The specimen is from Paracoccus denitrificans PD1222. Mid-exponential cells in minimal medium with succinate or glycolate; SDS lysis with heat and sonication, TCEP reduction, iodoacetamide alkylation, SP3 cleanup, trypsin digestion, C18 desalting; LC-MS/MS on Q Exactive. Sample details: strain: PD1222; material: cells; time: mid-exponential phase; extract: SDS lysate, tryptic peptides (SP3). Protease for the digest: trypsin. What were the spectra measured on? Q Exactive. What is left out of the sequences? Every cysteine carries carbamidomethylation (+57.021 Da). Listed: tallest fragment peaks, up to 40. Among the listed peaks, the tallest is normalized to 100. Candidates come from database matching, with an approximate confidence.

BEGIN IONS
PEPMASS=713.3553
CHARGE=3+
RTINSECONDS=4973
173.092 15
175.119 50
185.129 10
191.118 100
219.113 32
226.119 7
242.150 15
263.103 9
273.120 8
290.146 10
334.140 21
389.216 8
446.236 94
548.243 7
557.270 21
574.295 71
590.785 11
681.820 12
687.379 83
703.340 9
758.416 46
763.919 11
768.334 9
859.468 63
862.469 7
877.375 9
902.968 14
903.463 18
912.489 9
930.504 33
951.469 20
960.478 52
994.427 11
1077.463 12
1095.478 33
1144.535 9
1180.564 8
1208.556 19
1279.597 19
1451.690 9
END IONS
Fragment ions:
175.12,y1
290.15,y2
389.22,y3
446.24,y4
574.30,y5
687.38,y6
758.42,y7
859.47,y8
930.50,y9
763.92,y14^2
902.97,y16^2
960.48,y17^2
219.11,b2
334.14,b3
768.33,b6
994.43,b8
1095.48,b9
548.24,b9^2
1208.56,b10
1279.60,b11
1451.69,b13
273.12,y2-17
557.27,y5-17
912.49,y9-18
951.47,y17-18^2
1077.46,b9-18
681.82,b12-18^2
191.12,a2
1180.56,a10
173.09,int AT
185.13,int LA
242.15,int LQ
263.10,int FD
903.46,y16^2 isotope
Peptide: AFDYDRPETLATALQGVDR 99%
Modified residues: none
Calculated mass: 2137.0440 Da
Mass error: +0.0 ppm
Matched intensity: 95%
Cleavages seen: 15 of 18
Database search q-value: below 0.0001
Protein match: NmrA family protein (Pden_4294, A1BA14)
Species: Paracoccus denitrificans